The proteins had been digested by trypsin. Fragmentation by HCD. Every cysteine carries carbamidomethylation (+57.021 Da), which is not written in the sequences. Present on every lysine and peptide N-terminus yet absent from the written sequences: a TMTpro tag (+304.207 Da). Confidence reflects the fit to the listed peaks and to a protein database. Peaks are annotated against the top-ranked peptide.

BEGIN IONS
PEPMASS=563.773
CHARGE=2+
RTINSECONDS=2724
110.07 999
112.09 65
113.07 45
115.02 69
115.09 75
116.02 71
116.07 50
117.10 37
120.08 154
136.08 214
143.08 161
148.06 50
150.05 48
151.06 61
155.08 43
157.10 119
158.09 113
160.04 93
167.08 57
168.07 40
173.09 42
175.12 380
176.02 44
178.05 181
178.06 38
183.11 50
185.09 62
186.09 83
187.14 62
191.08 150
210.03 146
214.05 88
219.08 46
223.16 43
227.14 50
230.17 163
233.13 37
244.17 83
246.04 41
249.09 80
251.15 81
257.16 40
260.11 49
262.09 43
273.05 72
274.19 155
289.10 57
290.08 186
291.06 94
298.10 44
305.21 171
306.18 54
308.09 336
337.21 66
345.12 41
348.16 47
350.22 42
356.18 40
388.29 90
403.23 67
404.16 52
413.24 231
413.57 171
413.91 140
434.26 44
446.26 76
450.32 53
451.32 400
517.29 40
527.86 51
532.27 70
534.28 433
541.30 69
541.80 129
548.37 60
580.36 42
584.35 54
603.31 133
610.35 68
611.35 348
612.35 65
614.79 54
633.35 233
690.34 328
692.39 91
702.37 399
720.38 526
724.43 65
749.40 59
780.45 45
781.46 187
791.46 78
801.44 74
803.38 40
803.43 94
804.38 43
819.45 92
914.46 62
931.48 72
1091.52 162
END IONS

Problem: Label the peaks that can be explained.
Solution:
- y1, 148.06
- y2, 308.09
- b3, 534.28
- b4, 633.35
- b5, 720.38
- b6, 819.45
- y2-H2O, 290.08
- b5-H2O, 702.37
- b6-H2O, 801.44
- a5, 692.39
- a6, 791.46
- whole tag, 305.21

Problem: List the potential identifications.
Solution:
1. GGDVSVCE (high, 98%)

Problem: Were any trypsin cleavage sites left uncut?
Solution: None.

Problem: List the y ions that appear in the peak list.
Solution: y1 and y2.